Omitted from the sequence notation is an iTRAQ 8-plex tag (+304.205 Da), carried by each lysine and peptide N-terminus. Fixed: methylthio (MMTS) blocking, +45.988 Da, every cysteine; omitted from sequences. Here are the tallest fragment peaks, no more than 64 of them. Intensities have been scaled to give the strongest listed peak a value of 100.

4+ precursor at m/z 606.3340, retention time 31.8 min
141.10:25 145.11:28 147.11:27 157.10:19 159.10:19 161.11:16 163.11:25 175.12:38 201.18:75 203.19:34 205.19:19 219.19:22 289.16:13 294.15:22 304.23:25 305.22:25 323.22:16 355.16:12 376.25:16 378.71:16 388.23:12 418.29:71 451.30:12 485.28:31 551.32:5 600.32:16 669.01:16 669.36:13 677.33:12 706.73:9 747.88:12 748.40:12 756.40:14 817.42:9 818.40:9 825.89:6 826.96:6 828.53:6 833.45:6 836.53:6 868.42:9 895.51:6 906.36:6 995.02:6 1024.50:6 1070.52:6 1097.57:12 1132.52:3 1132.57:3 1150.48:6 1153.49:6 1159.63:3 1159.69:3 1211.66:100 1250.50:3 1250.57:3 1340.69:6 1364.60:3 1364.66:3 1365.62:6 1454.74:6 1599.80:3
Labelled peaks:
y1 +R: 175.12
y3 +GG: 289.16
y4 +V: 388.23
y5 +P: 485.28
y7 +DR: 756.40
y7^2: 378.71
y12: 1340.69
y18^3: 669.01
b1 +L: 418.29
b8: 1211.66
y8-NH3: 868.42
y15-NH3^2: 817.42
PQE internal: 355.16
Suggested sequence: LPQEPGREQVVEDRPVGGR (good)
Modifications: only the fixed ones; Molecular formula: C96[13C]7H172N33[15N]O33; Monoisotopic mass: 2421.3031 Da; Matched intensity: 35%; Bond coverage: 8 of 18; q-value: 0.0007; Protein's organism: Homo sapiens; Measured neutral mass: 2421.307 Da

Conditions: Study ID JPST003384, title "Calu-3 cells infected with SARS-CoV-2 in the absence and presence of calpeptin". Sample: Homo sapiens. Recorded for this sample: strain: Calu-3; material: cells. The protease here was trypsin. Measurements were performed with TripleTOF 5600 as the instrument.